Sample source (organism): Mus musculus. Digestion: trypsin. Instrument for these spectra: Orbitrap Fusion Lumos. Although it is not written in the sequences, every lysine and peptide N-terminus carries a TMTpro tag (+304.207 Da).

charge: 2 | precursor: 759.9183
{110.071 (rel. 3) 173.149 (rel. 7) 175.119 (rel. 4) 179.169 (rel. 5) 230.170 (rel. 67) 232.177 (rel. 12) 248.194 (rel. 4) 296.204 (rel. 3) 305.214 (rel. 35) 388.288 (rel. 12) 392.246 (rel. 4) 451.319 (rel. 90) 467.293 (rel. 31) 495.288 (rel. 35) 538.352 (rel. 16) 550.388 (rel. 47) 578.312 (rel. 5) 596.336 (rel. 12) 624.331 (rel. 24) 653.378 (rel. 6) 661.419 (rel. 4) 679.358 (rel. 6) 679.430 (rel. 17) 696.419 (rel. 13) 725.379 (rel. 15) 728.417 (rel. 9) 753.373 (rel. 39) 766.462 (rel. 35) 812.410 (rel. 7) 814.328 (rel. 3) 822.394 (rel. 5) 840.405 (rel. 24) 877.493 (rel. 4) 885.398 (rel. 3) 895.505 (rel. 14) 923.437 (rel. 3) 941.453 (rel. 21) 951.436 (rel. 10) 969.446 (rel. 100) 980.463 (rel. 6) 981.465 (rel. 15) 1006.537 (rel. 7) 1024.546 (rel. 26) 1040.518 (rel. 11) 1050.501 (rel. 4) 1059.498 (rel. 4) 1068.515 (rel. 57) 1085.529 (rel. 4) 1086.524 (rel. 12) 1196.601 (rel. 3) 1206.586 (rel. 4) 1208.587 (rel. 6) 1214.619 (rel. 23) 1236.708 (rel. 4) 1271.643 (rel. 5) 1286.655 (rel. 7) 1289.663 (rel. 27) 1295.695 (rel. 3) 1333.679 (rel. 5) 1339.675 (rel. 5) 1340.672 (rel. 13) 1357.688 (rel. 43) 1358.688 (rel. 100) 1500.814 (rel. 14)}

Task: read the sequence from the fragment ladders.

The precursor at m/z 759.9183, charge 2+, has a neutral mass of 1517.822 Da.

y-ion series, C-terminus onward, starting at 19.018 (water plus a proton):
y1 451.319: +432.301 = K(+304.21)
y2 550.388: +99.069 = V
y3 679.430: +129.042 = E
y4 766.462: +87.032 = S
y5 895.505: +129.043 = E
y6 1024.546: +129.041 = E
Step from the final y ion to the whole peptide (MH+): 494.28 = W(+3.99) with the terminal +304.21

Series: b; read from: N-terminus; start: a proton (1.007):
b1 495.288: +494.281 = W(+3.99) with the terminal +304.21
b2 624.331: +129.043 = E
b3 753.373: +129.042 = E
b4 840.405: +87.032 = S
b5 969.446: +129.041 = E
b6 1068.515: +99.069 = V
From the final b ion to the full peptide (MH+, water subtracted): 432.30 = K(+304.21)

The match is W[Trp->Kynurenin]EESEVK (calculated mass 1517.822 Da).

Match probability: 0.90
Interpreted peaks: 451.32 y1 | 550.39 y2 | 679.43 y3 | 766.46 y4 | 895.51 y5 | 1024.55 y6 | 495.29 b1 | 624.33 b2 | 753.37 b3 | 840.41 b4 | 969.45 b5 | 1068.52 b6 | 661.42 y3-18 | 877.49 y5-18 | 1006.54 y6-18 | 822.39 b4-18 | 951.44 b5-18 | 1050.50 b6-18 | 467.29 a1 | 596.34 a2 | 725.38 a3 | 812.41 a4 | 941.45 a5 | 1040.52 a6 | 305.21 tag ion